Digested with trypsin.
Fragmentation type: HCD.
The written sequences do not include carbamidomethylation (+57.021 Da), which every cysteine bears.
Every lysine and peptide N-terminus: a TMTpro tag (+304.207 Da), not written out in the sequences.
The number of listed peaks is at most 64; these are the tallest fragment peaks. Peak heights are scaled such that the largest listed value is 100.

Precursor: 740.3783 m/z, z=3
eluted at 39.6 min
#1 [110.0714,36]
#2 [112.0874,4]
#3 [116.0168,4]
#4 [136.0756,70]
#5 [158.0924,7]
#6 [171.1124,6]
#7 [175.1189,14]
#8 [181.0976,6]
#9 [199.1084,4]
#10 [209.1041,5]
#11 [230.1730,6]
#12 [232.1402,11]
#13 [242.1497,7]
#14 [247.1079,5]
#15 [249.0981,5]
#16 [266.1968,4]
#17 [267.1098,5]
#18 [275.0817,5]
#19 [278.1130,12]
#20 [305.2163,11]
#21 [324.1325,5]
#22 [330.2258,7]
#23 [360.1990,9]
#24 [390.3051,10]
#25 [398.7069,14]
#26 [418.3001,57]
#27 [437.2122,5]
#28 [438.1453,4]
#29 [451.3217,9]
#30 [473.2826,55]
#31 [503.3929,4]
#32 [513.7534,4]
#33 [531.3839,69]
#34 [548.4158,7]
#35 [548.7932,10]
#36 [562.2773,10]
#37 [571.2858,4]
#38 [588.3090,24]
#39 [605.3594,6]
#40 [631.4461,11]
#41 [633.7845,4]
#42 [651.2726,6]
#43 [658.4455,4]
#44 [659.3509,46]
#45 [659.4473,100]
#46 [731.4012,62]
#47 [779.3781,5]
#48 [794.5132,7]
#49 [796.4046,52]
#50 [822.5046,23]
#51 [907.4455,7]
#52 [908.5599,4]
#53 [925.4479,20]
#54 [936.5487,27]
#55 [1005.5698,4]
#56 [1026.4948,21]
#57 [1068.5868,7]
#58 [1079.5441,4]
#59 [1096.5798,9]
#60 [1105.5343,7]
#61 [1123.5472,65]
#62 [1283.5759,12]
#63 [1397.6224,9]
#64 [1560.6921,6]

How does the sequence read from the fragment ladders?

The precursor ion (m/z 740.3783, charge 3+) has a neutral mass of 2218.113 Da.

From the C-terminus, the y series, with water plus one proton (19.018) as its origin:
y1 175.1189: +156.1011 = R
y2 232.1402: +57.0213 = G
y3 360.1990: +128.0588 = Q
y4 473.2826: +113.0836 = L/I
y5 588.3090: +115.0264 = D
y6 659.3509: +71.0419 = A
y7 796.4046: +137.0537 = H
y8 925.4479: +129.0433 = E
y9 1026.4948: +101.0469 = T
y10 1123.5472: +97.0524 = P
y11 1283.5759: +160.0287 = C(+57.02)
y12 1397.6224: +114.0465 = N
y13 1560.6921: +163.0697 = Y
From the last y ion to the intact peptide (MH+): 658.43 = residues not identified by this step

b fragments, read from the N-terminus, starting with one proton (1.007):
b1 418.3001: +417.2928 = L/I with the terminal +304.21
b2 531.3839: +113.0838 = L/I
b3 659.4473: +128.0634 = Q
b4 822.5046: +163.0573 = Y
b5 936.5487: +114.0441 = N
b6 1096.5798: +160.0311 = C(+57.02)

The spectrum is assigned to LLQYNCPTEHADLQGR, calculated mass 2218.113 Da. Telling L from I takes more than these masses.

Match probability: 0.99
Fragment ions: 110.07 -> imm H | 112.09 -> imm R-NH3 | 136.08 -> imm Y | 158.09 -> y1-NH3 | 171.11 -> internal PT-CO | 175.12 -> y1 | 181.10 -> internal PT-H2O | 199.11 -> internal PT | 209.10 -> internal HA | 232.14 -> y2 | 242.15 -> internal LQ | 249.10 -> internal EH-H2O | 267.11 -> internal EH | 275.08 -> internal NC | 278.11 -> internal YN | 305.22 -> cleaved tag | 324.13 -> internal HAD | 360.20 -> y3 | 390.31 -> a1 | 398.71 -> y7++ | 418.30 -> b1 | 437.21 -> internal HADL | 438.15 -> internal YNC | 473.28 -> y4 | 503.39 -> a2 | 513.75 -> y9++ | 531.38 -> b2 | 562.28 -> y10++ | 571.29 -> y5-NH3 | 588.31 -> y5 | 631.45 -> a3 | 633.78 -> y11-NH3++ | 651.27 -> internal PTEHAD | 659.35 -> y6 | 659.45 -> b3 | 779.38 -> y7-NH3 | 794.51 -> a4 | 796.40 -> y7 | 822.50 -> b4 | 907.45 -> y8-H2O | 925.45 -> y8 | 936.55 -> b5 | 1026.49 -> y9 | 1068.59 -> a6 | 1079.54 -> b6-NH3 | 1096.58 -> b6 | 1105.53 -> y10-H2O | 1123.55 -> y10 | 1283.58 -> y11 | 1397.62 -> y12 | 1560.69 -> y13